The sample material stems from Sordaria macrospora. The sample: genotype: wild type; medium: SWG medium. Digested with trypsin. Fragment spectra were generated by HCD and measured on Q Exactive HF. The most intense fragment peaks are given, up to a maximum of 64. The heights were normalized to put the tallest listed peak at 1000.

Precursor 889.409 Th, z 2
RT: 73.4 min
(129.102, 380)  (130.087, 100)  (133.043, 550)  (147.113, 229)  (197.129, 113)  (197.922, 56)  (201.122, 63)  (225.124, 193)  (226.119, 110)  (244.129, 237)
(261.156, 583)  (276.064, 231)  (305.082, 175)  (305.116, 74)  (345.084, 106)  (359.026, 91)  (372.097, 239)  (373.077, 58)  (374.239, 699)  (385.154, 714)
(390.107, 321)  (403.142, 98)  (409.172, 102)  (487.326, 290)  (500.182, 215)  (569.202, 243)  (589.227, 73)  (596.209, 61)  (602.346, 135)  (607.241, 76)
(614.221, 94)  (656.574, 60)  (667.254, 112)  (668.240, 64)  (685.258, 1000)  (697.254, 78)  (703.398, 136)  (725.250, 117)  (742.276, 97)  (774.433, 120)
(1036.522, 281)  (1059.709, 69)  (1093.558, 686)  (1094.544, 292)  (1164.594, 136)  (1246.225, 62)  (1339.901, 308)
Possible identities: {"[Gln->pyro-Glu]-QLC[Carbamidomethyl]DNAGFDATDILNK": 0.99}
Modifications: cyclisation to pyroglutamate on the N-terminus and carbamidomethylation on C3
Share of listed intensity explained: 76%
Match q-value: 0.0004
From protein: T-complex protein 1 subunit eta (SMACR_06061, A0A8S8ZLD2)
Position in protein: 451-466
Species: Sordaria macrospora
Order not shown by the fragments: Q1-L2, F8-D9
Fragment assignments:
- b6+, 685.258
- b3+, 385.154
- y3+, 374.239
- y10+, 1093.558
- y2+, 261.156
- C(cam) immonium, 133.043
- y1-H2O+, 129.102
- internal C[Carbamidomethyl]DN, 390.107
- y4+, 487.326
- y9+, 1036.522
- y2-NH3+, 244.129
- internal C[Carbamidomethyl]D, 276.064
- y1+, 147.113
- b4+, 500.182
- b2+, 225.124
- y6+, 703.398
- y11+, 1164.594
- y5+, 602.346
- y7+, 774.433
- b7-NH3+, 725.250
- a2+, 197.129
- b6-H2O+, 667.254
- y1-NH3+, 130.087
- b7+, 742.276
- b5+, 614.221
- b6-NH3+, 668.240
- b5-H2O+, 596.209